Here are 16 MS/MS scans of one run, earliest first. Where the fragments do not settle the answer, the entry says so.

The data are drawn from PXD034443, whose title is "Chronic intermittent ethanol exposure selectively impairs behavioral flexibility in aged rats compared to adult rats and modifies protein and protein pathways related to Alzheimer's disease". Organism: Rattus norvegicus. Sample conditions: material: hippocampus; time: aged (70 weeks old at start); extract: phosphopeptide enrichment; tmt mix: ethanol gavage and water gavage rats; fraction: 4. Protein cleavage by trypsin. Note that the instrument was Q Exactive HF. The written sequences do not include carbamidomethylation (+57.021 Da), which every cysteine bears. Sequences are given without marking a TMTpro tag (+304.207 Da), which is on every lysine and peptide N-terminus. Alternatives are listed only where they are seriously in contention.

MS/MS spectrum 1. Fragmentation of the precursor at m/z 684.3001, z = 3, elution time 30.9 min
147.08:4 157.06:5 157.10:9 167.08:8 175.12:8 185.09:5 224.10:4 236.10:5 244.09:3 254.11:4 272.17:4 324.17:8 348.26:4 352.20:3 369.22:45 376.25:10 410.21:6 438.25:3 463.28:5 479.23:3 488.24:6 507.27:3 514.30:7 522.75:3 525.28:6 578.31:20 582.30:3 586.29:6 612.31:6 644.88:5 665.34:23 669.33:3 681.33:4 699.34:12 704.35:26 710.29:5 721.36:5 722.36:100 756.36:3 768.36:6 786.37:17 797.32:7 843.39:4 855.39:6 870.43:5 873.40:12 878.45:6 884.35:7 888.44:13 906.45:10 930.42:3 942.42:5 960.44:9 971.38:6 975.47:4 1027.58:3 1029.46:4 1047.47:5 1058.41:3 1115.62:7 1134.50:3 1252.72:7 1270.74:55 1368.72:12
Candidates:
* ASDSGPSSSSSSSSS(ph)PPR (95%)
Modifications: phosphorylation on S15
Elemental formula: C71[13C]7H129N22[15N]2O38P
Error: -1.4 ppm
Ions assigned: 175.12 -> y1+, 272.17 -> y2+, 369.22 -> y3+, 710.29 -> y6+, 797.32 -> y7+, 884.35 -> y8+, 971.38 -> y9+, 1058.41 -> y10+, 376.25 -> b1+, 463.28 -> b2+, 578.31 -> b3+, 665.34 -> b4+, 722.36 -> b5+, 906.45 -> b7+, 352.20 -> y3-NH3+, 438.25 -> y4-H3PO4+, 525.28 -> y5-H3PO4+, 612.31 -> y6-H3PO4+, 699.34 -> y7-H3PO4+, 786.37 -> y8-H3PO4+, 873.40 -> y9-H3PO4+, 960.44 -> y10-H3PO4+, 1047.47 -> y11-H3PO4+, 1134.50 -> y12-H3PO4+, 704.35 -> b5-H2O+, 888.44 -> b7-H2O+, 975.47 -> b8-H2O+, 348.26 -> a1+, 878.45 -> a7+, 157.10 -> internal PS-CO, 167.08 -> internal PS-H2O, 185.09 -> internal PS

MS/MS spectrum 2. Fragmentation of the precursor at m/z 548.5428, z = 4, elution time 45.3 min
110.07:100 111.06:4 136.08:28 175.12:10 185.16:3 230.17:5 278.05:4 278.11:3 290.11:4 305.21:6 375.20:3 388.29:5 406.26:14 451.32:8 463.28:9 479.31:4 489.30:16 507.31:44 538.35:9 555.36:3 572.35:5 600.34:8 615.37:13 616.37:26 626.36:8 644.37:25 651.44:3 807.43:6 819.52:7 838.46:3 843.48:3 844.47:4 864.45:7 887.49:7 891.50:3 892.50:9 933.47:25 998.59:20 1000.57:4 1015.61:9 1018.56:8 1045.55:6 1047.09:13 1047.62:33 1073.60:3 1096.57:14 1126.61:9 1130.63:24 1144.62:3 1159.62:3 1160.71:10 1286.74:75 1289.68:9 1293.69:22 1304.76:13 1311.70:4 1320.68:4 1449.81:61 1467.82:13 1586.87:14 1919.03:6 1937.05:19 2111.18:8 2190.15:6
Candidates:
* TTHYGS(ph)LPQKSQR (99%)
Modifications: phosphorylation on S6
Elemental formula: C80[13C]14H154N23[15N]4O30P
Error: -1.0 ppm
Ions assigned: 175.12 -> y1+, 1047.62 -> y6+, 1160.71 -> y7+, 406.26 -> b1+, 507.31 -> b2+, 644.37 -> b3+, 807.43 -> b4+, 864.45 -> b5+, 572.35 -> y7-NH3++, 615.37 -> y8-H3PO4++, 1286.74 -> y9-H3PO4+, 1449.81 -> y10-H3PO4+, 1586.87 -> y11-H3PO4+, 844.47 -> y12-H3PO4++, 489.30 -> b2-H2O+, 626.36 -> b3-H2O+, 933.47 -> b6-H3PO4+, 479.31 -> a2+, 616.37 -> a3+, 110.07 -> Imm-H, 136.08 -> Imm-Y, 305.21 -> cleaved tag

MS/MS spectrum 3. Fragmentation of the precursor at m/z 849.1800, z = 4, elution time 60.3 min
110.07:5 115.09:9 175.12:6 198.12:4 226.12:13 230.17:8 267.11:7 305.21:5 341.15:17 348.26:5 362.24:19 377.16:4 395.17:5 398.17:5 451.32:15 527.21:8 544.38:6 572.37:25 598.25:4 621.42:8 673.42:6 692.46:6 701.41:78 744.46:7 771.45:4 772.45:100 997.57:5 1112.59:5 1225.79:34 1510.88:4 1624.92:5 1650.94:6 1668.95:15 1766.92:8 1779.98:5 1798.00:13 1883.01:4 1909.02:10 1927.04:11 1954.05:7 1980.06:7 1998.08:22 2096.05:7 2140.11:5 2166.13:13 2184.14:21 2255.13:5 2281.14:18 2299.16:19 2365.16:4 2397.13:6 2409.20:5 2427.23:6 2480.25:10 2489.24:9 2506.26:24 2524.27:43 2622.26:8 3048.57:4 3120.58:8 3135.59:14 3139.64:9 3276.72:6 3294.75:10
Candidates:
* GPLEAPQDGEAEEGTTS(ph)DGEKKR (60%)
* GPLEAPQDGEAEEGTT(ph)SDGEKKR (30%)
* GPLEAPQDGEAEEGT(ph)TSDGEKKR (5%)
The doubt is over which residue is modified.
Ions assigned under the best match: 175.12 -> y1+, 1225.79 -> y5+, 1766.92 -> y10+, 2096.05 -> y13+, 2397.13 -> y16+, 2622.26 -> y18+, 362.24 -> b1+, 572.37 -> b3+, 701.41 -> b4+, 772.45 -> b5+, 997.57 -> b7+, 1112.59 -> b8+, 1510.88 -> y8-H3PO4+, 1668.95 -> y10-H3PO4+, 1798.00 -> y11-H3PO4+, 1927.04 -> y12-H3PO4+, 1998.08 -> y13-H3PO4+, 2184.14 -> y15-H3PO4+, 2299.16 -> y16-H3PO4+, 2427.23 -> y17-H3PO4+, 2524.27 -> y18-H3PO4+, 544.38 -> a3+, 673.42 -> a4+, 744.46 -> a5+, 198.12 -> internal PQ-CO, 226.12 -> internal PQ, 341.15 -> internal PQD, 398.17 -> internal PQDG, 527.21 -> internal PQDGE, 598.25 -> internal PQDGEA, 305.21 -> cleaved tag

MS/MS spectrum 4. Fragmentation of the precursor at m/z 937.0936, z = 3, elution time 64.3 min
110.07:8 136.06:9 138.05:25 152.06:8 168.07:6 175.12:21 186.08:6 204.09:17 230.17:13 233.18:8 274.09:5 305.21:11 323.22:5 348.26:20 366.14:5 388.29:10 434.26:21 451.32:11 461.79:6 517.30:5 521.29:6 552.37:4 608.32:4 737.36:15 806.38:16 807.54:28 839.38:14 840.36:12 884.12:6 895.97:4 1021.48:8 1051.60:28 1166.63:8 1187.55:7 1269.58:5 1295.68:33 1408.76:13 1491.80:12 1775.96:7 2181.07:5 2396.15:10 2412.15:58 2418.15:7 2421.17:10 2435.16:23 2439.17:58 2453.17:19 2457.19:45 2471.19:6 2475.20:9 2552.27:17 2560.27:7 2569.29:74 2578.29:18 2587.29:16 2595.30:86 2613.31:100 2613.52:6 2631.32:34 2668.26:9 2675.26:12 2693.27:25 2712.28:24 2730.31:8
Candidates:
* ESSES(ph)TNTT(ph)IEDEDTKVR (70%)
* ESSEST(ph)NTT(ph)IEDEDTKVR (15%)
* ESSES(ph)TNT(ph)TIEDEDTKVR (5%)
The doubt is over which residue is modified.
Ions assigned under the best match: 175.12 -> y1+, 807.54 -> y4+, 461.79 -> y5++, 1051.60 -> y6+, 1166.63 -> y7+, 1295.68 -> y8+, 1408.76 -> y9+, 434.26 -> b1+, 521.29 -> b2+, 608.32 -> b3+, 737.36 -> b4+, 517.30 -> y6-H2O++, 1491.80 -> y10-H3PO4+, 806.38 -> b5-H3PO4+, 1021.48 -> b7-H3PO4+, 305.21 -> cleaved tag

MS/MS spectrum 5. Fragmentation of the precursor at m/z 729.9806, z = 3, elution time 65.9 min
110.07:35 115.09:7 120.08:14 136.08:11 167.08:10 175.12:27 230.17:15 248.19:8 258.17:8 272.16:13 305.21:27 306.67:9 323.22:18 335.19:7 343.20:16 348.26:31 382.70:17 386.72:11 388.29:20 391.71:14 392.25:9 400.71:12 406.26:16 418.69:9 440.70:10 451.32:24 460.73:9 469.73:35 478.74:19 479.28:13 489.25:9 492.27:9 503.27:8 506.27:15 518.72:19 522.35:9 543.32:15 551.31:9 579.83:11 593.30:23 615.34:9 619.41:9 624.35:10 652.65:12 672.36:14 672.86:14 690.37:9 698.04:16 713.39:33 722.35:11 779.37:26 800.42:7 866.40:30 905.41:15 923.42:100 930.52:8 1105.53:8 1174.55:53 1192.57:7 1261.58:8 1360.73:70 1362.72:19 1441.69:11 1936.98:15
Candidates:
* THS(ph)TSSS(ph)IGSGESPFSR (65%)
* THS(ph)TSS(ph)SIGSGESPFSR (20%)
* THSTS(ph)SS(ph)IGSGESPFSR (5%)
The doubt is over which residue is modified.
Ions assigned under the best match: 175.12 -> y1+, 506.27 -> y4+, 593.30 -> y5+, 722.35 -> y6+, 779.37 -> y7+, 866.40 -> y8+, 923.42 -> y9+, 406.26 -> b1+, 543.32 -> b2+, 272.16 -> b2++, 489.25 -> y4-NH3+, 905.41 -> y9-H2O+, 1105.53 -> y11-H3PO4+, 1192.57 -> y12-H3PO4+, 306.67 -> b3-H3PO4++, 713.39 -> b4-H3PO4+, 800.42 -> b5-H3PO4+, 400.71 -> b5-H3PO4++, 440.70 -> b5-H2O++, 110.07 -> Imm-H, 120.08 -> Imm-F, 305.21 -> cleaved tag

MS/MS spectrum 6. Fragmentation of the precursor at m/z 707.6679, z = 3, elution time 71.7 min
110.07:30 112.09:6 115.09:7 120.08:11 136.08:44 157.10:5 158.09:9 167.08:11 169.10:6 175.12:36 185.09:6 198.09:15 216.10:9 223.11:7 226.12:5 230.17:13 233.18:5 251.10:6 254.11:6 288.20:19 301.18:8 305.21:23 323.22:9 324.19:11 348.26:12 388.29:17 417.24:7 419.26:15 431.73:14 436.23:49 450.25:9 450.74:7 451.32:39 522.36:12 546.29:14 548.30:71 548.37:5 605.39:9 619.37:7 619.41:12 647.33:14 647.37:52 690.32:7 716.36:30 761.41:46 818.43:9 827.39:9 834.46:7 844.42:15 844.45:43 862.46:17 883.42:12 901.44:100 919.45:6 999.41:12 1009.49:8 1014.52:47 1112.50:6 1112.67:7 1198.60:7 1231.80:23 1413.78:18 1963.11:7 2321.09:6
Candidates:
* NEVNTM(ox)LGQS(ph)TEELR (98%)
Modifications: oxidation on M6 and phosphorylation on S10
Elemental formula: C77[13C]7H143N22[15N]2O35PS
Error: +1.8 ppm
Ions assigned: 175.12 -> y1+, 288.20 -> y2+, 417.24 -> y3+, 546.29 -> y4+, 647.33 -> y5+, 999.41 -> y8+, 1112.50 -> y9+, 419.26 -> b1+, 548.30 -> b2+, 647.37 -> b3+, 761.41 -> b4+, 862.46 -> b5+, 1009.49 -> b6+, 158.09 -> y1-NH3+, 716.36 -> y6-H3PO4+, 844.42 -> y7-H3PO4+, 901.44 -> y8-H3PO4+, 1014.52 -> y9-H3PO4+, 844.45 -> b5-H2O+, 619.37 -> a3+, 834.46 -> a5+, 198.09 -> internal NT-H2O, 216.10 -> internal NT, 112.09 -> Imm-R-NH3, 305.21 -> cleaved tag

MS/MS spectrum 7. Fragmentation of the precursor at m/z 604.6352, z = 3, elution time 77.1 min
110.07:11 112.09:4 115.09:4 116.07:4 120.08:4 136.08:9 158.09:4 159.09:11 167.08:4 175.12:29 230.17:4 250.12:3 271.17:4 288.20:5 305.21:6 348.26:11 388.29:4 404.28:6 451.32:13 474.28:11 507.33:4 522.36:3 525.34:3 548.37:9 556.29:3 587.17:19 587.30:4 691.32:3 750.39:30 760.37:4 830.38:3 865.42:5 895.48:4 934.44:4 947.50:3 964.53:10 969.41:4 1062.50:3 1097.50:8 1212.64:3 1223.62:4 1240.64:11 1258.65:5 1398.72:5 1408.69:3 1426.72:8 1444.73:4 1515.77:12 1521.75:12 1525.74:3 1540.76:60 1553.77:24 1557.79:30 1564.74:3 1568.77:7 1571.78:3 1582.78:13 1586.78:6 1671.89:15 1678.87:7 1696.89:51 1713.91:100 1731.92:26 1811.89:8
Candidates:
* RRYS(ph)DFEWLR (99%)
Modifications: phosphorylation on S4
Elemental formula: C73[13C]7H120N21[15N]2O23P
Error: -0.2 ppm
Ions assigned: 175.12 -> y1+, 288.20 -> y2+, 474.28 -> y3+, 750.39 -> y5+, 865.42 -> y6+, 1062.50 -> b5+, 158.09 -> y1-NH3+, 271.17 -> y2-NH3+, 934.44 -> y7-H3PO4+, 1097.50 -> y8-H3PO4+, 964.53 -> b5-H3PO4+, 1240.64 -> b7-H3PO4+, 1426.72 -> b8-H3PO4+, 1811.89 -> parent+, 112.09 -> Imm-R-NH3, 120.08 -> Imm-F, 136.08 -> Imm-Y, 159.09 -> Imm-W, 305.21 -> cleaved tag

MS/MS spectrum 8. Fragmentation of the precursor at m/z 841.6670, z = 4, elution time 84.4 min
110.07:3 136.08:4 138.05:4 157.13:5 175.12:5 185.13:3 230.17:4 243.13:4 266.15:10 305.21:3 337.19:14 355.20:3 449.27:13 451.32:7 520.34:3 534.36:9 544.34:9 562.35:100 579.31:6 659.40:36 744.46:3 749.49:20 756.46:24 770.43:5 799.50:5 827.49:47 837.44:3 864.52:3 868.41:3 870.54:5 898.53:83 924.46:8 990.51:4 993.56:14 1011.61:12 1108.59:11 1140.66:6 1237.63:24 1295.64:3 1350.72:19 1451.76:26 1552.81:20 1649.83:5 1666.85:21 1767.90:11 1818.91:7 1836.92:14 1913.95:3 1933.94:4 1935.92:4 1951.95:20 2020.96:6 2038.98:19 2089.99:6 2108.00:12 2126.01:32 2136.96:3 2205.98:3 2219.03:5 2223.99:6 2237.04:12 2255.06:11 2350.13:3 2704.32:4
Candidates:
* GSLPPAALESSDS(ph)TNTTIEDEDAKAR (75%)
* GSLPPAALESS(ph)DSTNTTIEDEDAKAR (15%)
The doubt is over which residue is modified.
Ions assigned under the best match: 175.12 -> y1+, 749.49 -> y4+, 864.52 -> y5+, 993.56 -> y6+, 1108.59 -> y7+, 1237.63 -> y8+, 1350.72 -> y9+, 1451.76 -> y10+, 1552.81 -> y11+, 1666.85 -> y12+, 1767.90 -> y13+, 2136.96 -> y16+, 2223.99 -> y17+, 449.27 -> b2+, 562.35 -> b3+, 659.40 -> b4+, 756.46 -> b5+, 827.49 -> b6+, 898.53 -> b7+, 1011.61 -> b8+, 1140.66 -> b9+, 1649.83 -> y12-NH3+, 1836.92 -> y14-H3PO4+, 1951.95 -> y15-H3PO4+, 2038.98 -> y16-H3PO4+, 2126.01 -> y17-H3PO4+, 2205.98 -> y17-H2O+, 2255.06 -> y18-H3PO4+, 2704.32 -> y23-H3PO4+, 544.34 -> b3-H2O+, 534.36 -> a3+, 799.50 -> a6+, 870.54 -> a7+, 157.13 -> internal AL-CO, 185.13 -> internal AL, 243.13 -> internal LE, 266.15 -> internal PPA, 337.19 -> internal PPAA, 579.31 -> internal PPAALE, 305.21 -> cleaved tag

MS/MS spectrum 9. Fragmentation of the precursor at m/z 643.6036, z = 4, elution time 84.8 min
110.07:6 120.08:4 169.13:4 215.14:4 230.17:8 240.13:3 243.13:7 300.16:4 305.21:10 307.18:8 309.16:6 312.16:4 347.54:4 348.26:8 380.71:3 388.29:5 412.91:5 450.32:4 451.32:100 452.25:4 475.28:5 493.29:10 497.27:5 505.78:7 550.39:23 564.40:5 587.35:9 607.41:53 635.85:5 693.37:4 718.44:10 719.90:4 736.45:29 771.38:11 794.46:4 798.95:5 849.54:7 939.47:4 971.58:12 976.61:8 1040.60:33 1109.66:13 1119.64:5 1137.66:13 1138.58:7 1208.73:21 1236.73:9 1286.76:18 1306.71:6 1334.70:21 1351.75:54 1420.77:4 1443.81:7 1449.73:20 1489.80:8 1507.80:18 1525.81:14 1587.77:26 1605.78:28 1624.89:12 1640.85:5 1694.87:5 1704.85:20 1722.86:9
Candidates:
* M(ox)SKS(ph)PVDSSVLEGVK (90%)
* M(ox)S(ph)KSPVDSSVLEGVK (5%)
The doubt is over which residue is modified.
Modifications: oxidation on M1 and phosphorylation on S4
Elemental formula: C90[13C]21H191N20[15N]6O37PS
Error: +0.2 ppm
Ions assigned under the best match: 451.32 -> y1+, 550.39 -> y2+, 607.41 -> y3+, 736.45 -> y4+, 849.54 -> y5+, 452.25 -> b1+, 971.58 -> b3+, 1138.58 -> b4+, 1334.70 -> b6+, 1449.73 -> b7+, 1722.86 -> b10+, 718.44 -> y4-H2O+, 475.28 -> b2-CH4SO+, 1040.60 -> b4-H3PO4+, 1137.66 -> b5-H3PO4+, 1236.73 -> b6-H3PO4+, 1351.75 -> b7-H3PO4+, 719.90 -> b8-H3PO4++, 1525.81 -> b9-H3PO4+, 1605.78 -> b9-H2O+, 1624.89 -> b10-H3PO4+, 1704.85 -> b10-H2O+, 1306.71 -> a6+, 1694.87 -> a10+, 215.14 -> internal LE-CO, 243.13 -> internal LE, 300.16 -> internal LEG, 312.16 -> internal PVD, 305.21 -> cleaved tag

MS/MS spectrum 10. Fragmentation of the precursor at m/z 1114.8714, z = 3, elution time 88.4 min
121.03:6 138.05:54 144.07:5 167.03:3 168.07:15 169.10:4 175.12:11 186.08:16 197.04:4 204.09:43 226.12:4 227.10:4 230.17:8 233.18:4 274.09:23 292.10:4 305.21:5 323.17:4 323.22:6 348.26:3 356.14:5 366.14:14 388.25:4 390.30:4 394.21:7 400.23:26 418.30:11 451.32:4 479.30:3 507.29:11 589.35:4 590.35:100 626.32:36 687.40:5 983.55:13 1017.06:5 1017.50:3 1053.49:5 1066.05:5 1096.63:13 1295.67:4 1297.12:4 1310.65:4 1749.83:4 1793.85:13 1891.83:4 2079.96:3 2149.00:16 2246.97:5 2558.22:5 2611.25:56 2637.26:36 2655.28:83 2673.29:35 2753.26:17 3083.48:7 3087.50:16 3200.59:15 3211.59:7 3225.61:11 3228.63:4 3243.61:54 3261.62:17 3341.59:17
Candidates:
* IGDPPQALPEEPMEVQGAERTS(ph)PEPQR (85%)
* IGDPPQALPEEPMEVQGAERT(ph)SPEPQR (5%)
The doubt is over which residue is modified.
Modifications: phosphorylation on S22
Elemental formula: C133[13C]7H226N37[15N]2O51PS
Error: -0.0 ppm
Ions assigned under the best match: 175.12 -> y1+, 400.23 -> y3+, 626.32 -> y5+, 1891.83 -> y16+, 2246.97 -> y19+, 2753.26 -> y24+, 418.30 -> b1+, 590.35 -> b3+, 687.40 -> b4+, 983.55 -> b7+, 1096.63 -> b8+, 1793.85 -> y16-H3PO4+, 2149.00 -> y19-H3PO4+, 2558.22 -> y23-H3PO4+, 2655.28 -> y24-H3PO4+, 390.30 -> a1+, 323.17 -> internal PPQ, 356.14 -> internal PEE, 394.21 -> internal PPQA, 507.29 -> internal PPQAL, 305.21 -> cleaved tag

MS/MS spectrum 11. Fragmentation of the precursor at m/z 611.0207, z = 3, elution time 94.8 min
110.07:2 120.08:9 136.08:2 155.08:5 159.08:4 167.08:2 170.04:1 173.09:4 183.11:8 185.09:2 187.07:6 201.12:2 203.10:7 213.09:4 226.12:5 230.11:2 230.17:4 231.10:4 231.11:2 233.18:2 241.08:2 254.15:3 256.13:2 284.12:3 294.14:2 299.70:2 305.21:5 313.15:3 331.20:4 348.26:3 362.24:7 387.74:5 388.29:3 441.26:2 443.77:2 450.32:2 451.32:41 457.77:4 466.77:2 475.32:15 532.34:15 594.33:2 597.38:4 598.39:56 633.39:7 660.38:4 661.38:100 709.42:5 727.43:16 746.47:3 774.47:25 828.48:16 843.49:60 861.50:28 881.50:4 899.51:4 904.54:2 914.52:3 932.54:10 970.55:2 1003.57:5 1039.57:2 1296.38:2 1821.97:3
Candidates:
* GLGEISAATEFK (99%)
Modifications: only the fixed ones
Elemental formula: C70[13C]14H137N15[15N]4O25
Error: +1.0 ppm
Ions assigned: 451.32 -> y1+, 598.39 -> y2+, 299.70 -> y2++, 727.43 -> y3+, 828.48 -> y4+, 899.51 -> y5+, 970.55 -> y6+, 362.24 -> b1+, 475.32 -> b2+, 532.34 -> b3+, 661.38 -> b4+, 774.47 -> b5+, 861.50 -> b6+, 932.54 -> b7+, 1003.57 -> b8+, 709.42 -> y3-H2O+, 881.50 -> y5-H2O+, 441.26 -> y5-H2O++, 1039.57 -> y7-H2O+, 843.49 -> b6-H2O+, 914.52 -> b7-H2O+, 633.39 -> a4+, 746.47 -> a5+, 904.54 -> a7+, 155.08 -> internal AT-H2O, 159.08 -> internal SA, 173.09 -> internal AT, 183.11 -> internal IS-H2O, 187.07 -> internal GE, 201.12 -> internal IS, 203.10 -> internal TE-CO, 213.09 -> internal TE-H2O, 230.11 -> internal SAA, 231.10 -> internal TE, 120.08 -> Imm-F, 305.21 -> cleaved tag

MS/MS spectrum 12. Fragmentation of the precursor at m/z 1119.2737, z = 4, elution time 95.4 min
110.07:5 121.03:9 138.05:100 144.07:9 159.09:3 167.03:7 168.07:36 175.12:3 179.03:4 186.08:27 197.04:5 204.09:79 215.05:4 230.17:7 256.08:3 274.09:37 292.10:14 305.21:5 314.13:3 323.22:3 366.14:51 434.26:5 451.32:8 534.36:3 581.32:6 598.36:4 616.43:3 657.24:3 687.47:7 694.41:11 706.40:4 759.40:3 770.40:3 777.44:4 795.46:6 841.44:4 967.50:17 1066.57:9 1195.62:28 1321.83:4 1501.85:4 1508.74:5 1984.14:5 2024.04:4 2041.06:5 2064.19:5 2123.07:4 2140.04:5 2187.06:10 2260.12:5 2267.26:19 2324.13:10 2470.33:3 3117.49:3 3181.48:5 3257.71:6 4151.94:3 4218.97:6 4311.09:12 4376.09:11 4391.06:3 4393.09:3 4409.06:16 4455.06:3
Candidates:
* EFITGDVEPTDAESAWHS(ph)ENEEDDKLAGDM(ox)K (90%)
* EFITGDVEPTDAES(ph)AWHSENEEDDKLAGDM(ox)K (10%)
The doubt is over which residue is modified.
Modifications: phosphorylation on S18 and oxidation on M30
Elemental formula: C170[13C]21H293N40[15N]6O72PS
Error: -0.2 ppm
Ions assigned under the best match: 451.32 -> y1+, 598.36 -> y2+, 770.40 -> y4+, 841.44 -> y5+, 1501.85 -> y8+, 434.26 -> b1+, 581.32 -> b2+, 694.41 -> b3+, 795.46 -> b4+, 967.50 -> b6+, 1066.57 -> b7+, 1195.62 -> b8+, 1508.74 -> b11+, 534.36 -> y2-CH4SO+, 706.40 -> y4-CH4SO+, 2187.06 -> y14-H3PO4+, 2324.13 -> y15-H3PO4+, 3181.48 -> y23-H3PO4+, 777.44 -> b4-H2O+, 314.13 -> internal PTD, 110.07 -> Imm-H, 159.09 -> Imm-W, 305.21 -> cleaved tag

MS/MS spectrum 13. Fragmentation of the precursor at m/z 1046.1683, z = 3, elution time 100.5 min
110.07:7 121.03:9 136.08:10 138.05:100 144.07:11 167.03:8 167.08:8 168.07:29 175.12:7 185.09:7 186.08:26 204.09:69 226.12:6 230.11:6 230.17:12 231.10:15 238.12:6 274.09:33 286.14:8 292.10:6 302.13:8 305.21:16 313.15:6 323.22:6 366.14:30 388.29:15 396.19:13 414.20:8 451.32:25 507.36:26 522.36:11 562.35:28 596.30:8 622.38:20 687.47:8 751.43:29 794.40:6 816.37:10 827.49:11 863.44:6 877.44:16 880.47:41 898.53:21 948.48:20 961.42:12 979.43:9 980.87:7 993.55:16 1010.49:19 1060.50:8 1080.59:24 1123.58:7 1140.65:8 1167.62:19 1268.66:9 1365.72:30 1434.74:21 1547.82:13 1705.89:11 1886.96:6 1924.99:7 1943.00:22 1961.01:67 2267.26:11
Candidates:
* GSLPPAALES(ph)SDSTNTTIEDEDAK (25%)
* GSLPPAALESS(ph)DSTNTTIEDEDAK (20%)
* GSLPPAALESSDS(ph)TNTTIEDEDAK (20%)
* GSLPPAALESSDST(ph)NTTIEDEDAK (10%)
The doubt is over which residue is modified.
Ions assigned under the best match: 451.32 -> y1+, 522.36 -> y2+, 1010.49 -> y6+, 1123.58 -> y7+, 562.35 -> b3+, 827.49 -> b6+, 898.53 -> b7+, 1140.65 -> b9+, 863.44 -> y5-H2O+, 305.21 -> cleaved tag

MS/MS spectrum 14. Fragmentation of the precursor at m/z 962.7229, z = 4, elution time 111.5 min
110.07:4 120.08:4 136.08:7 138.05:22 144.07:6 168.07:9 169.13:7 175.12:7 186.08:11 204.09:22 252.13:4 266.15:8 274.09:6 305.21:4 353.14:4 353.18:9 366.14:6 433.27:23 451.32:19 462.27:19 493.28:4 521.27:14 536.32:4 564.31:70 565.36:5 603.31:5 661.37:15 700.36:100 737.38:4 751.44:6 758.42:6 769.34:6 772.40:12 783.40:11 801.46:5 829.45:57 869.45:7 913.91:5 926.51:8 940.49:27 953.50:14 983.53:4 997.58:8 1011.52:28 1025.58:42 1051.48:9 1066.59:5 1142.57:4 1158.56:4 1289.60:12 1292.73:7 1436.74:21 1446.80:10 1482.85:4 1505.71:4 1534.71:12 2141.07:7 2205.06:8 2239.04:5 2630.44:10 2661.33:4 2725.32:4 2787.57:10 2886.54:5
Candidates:
* GAMPPAPVPPGTPAPPGPAAMM(ox)PDGTLGLT(ph)PPTTER (50%)
* GAMPPAPVPPGTPAPPGPAAM(ox)MPDGTLGLT(ph)PPTTER (40%)
The doubt is over which residue is modified.
Ions assigned under the best match: 175.12 -> y1+, 603.31 -> y5+, 700.36 -> y6+, 1051.48 -> y9+, 1534.71 -> y14+, 433.27 -> b2+, 564.31 -> b3+, 661.37 -> b4+, 758.42 -> b5+, 829.45 -> b6+, 926.51 -> b7+, 1025.58 -> b8+, 783.40 -> y7-H3PO4+, 953.50 -> y9-H3PO4+, 1066.59 -> y10-H3PO4+, 1436.74 -> y14-H3PO4+, 2205.06 -> y22-H3PO4+, 2239.04 -> y22-CH4SO+, 2725.32 -> y28-H3PO4+, 536.32 -> a3+, 801.46 -> a6+, 997.58 -> a8+, 252.13 -> internal PPG, 266.15 -> internal PPA, 353.18 -> internal PPGT, 462.27 -> internal PPAPV, 521.27 -> internal PPGTPA, 305.21 -> cleaved tag

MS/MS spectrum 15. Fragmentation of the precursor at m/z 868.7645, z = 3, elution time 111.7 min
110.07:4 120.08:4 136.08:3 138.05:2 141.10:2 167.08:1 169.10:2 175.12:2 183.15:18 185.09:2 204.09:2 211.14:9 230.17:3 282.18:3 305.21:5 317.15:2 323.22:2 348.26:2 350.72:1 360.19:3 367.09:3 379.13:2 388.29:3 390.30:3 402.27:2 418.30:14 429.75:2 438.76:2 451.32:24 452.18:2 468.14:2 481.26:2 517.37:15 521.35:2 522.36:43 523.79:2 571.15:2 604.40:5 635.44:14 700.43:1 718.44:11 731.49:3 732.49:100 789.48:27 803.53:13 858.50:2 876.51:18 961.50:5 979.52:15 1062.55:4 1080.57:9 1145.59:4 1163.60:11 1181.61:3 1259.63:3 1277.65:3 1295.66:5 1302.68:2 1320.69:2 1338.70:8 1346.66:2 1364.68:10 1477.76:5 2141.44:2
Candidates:
* IVSNASCT(ph)T(ph)NCLALLAK (90%)
Modifications: phosphorylation on T8 and phosphorylation on T9
Elemental formula: C92[13C]14H186N24[15N]4O38P2S2
Error: -1.3 ppm
Ions assigned: 451.32 -> y1+, 522.36 -> y2+, 635.44 -> y3+, 418.30 -> b1+, 517.37 -> b2+, 604.40 -> b3+, 718.44 -> b4+, 789.48 -> b5+, 876.51 -> b6+, 731.49 -> y4-NH3+, 700.43 -> b4-H2O+, 858.50 -> b6-H2O+, 390.30 -> a1+, 305.21 -> cleaved tag

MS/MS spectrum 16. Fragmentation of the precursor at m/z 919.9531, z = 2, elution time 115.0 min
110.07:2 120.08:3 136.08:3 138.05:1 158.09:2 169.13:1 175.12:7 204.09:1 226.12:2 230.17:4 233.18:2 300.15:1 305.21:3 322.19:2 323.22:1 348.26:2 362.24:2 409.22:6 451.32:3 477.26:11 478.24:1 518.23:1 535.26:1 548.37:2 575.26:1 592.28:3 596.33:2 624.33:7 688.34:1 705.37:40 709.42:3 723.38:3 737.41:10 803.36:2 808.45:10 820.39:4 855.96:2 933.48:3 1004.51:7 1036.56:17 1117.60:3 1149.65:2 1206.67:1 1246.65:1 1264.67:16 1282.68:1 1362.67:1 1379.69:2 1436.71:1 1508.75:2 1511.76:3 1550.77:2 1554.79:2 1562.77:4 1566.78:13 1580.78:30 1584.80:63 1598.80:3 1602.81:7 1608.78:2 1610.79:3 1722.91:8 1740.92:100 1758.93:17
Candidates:
* GDFIALDLGGS(ph)SFR (95%)
Modifications: phosphorylation on S11
Elemental formula: C73[13C]7H125N18[15N]2O27P
Error: -1.1 ppm
Ions assigned: 175.12 -> y1+, 322.19 -> y2+, 409.22 -> y3+, 362.24 -> b1+, 477.26 -> b2+, 624.33 -> b3+, 737.41 -> b4+, 808.45 -> b5+, 1036.56 -> b7+, 1149.65 -> b8+, 1206.67 -> b9+, 158.09 -> y1-NH3+, 478.24 -> y4-H3PO4+, 535.26 -> y5-H3PO4+, 592.28 -> y6-H3PO4+, 705.37 -> y7-H3PO4+, 820.39 -> y8-H3PO4+, 933.48 -> y9-H3PO4+, 1004.51 -> y10-H3PO4+, 1117.60 -> y11-H3PO4+, 1264.67 -> y12-H3PO4+, 1379.69 -> y13-H3PO4+, 596.33 -> a3+, 709.42 -> a4+, 300.15 -> internal ALD, 120.08 -> Imm-F, 305.21 -> cleaved tag